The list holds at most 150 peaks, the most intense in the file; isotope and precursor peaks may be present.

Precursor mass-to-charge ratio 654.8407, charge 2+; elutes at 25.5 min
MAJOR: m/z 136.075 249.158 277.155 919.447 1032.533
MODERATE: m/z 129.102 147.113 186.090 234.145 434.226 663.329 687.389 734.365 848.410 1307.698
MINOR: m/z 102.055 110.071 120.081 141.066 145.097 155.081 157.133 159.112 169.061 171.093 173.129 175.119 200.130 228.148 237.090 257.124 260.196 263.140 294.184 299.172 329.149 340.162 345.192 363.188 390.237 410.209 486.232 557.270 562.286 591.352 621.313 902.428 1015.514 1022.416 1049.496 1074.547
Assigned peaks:
mz,ion
147.113,y1
234.145,y2
363.188,y3
434.226,y4
562.286,y5
663.329,y6
734.365,y7
848.410,y8
919.447,y9
1032.533,y10
277.155,b2
390.237,b3
129.102,y1-H2O
902.428,y9-NH3
1015.514,y10-NH3
249.158,a2
257.124,int(ANA)
299.172,int(IAN)
102.055,immonium E
136.075,immonium Y
Assignment: YLIANATQAESK
Estimated probability: 99%
Close rivals: none
Chemical formula: C57H93N15O20
Theoretical neutral mass: 1307.6721 Da
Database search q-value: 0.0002
Residues the ladder does not order: Y1-L2

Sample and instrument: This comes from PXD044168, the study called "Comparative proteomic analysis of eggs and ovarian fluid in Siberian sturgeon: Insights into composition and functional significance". The sample material stems from Acipenser baerii. Protease for the digest: trypsin. These spectra were measured on Orbitrap Exploris 480.